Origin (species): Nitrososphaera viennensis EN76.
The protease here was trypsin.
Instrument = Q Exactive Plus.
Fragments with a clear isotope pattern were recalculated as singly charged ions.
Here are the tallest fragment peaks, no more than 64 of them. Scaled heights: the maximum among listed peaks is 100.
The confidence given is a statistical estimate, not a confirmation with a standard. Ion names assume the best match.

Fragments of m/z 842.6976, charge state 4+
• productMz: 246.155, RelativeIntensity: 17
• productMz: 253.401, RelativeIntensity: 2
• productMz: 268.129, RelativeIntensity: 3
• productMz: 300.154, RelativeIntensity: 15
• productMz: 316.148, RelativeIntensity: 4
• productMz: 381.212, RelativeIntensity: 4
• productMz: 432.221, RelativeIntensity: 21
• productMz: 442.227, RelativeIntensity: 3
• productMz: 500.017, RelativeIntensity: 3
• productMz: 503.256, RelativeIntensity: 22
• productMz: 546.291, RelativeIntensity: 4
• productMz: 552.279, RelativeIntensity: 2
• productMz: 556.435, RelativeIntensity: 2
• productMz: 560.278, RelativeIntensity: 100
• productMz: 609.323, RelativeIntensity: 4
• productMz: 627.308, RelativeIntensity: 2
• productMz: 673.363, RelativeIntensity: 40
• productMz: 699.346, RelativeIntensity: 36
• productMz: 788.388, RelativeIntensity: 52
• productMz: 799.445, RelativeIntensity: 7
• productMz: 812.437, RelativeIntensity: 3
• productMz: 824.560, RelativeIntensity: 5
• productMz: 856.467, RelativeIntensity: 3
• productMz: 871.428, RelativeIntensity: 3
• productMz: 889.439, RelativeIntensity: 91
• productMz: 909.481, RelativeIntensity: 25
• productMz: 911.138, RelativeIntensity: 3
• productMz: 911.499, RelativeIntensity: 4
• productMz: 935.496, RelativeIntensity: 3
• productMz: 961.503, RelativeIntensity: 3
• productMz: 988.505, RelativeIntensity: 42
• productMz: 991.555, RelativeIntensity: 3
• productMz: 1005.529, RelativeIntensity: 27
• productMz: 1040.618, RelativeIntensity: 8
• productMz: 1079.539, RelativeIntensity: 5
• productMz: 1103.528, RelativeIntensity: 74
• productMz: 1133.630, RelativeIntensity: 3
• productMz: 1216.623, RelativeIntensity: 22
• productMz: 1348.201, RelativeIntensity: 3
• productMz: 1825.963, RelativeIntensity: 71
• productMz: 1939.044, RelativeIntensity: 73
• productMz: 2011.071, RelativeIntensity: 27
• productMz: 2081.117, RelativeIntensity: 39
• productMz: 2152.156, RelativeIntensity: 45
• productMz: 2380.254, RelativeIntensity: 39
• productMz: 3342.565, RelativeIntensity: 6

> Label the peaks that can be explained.
246.155 y_2, 432.221 y_4, 503.256 y_5, 560.278 y_6, 673.363 y_7, 788.388 y_8, 889.439 y_9, 988.505 y_10, 1103.528 y_11, 552.279 y_11^2, 1216.623 y_12, 799.445 b_14^2, 856.467 b_15^2, 1825.963 b_17, 609.323 b_17^3, 1939.044 b_18, 1005.529 b_19^2, 2081.117 b_20, 2152.156 b_21, 2380.254 b_23, 1348.201 b_26^2, 871.428 y_9-H2O, 961.503 b_18-NH3^2, 300.154 int. VAE, 316.148 int. DVT

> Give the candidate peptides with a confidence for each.
KQLVAEC(+57.02)SAIDRILNGGLAAALDVTDLGAGEAR
Probability: 0.99
Other contenders: -

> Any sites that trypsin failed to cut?
2 left uncut: after K1 and R12.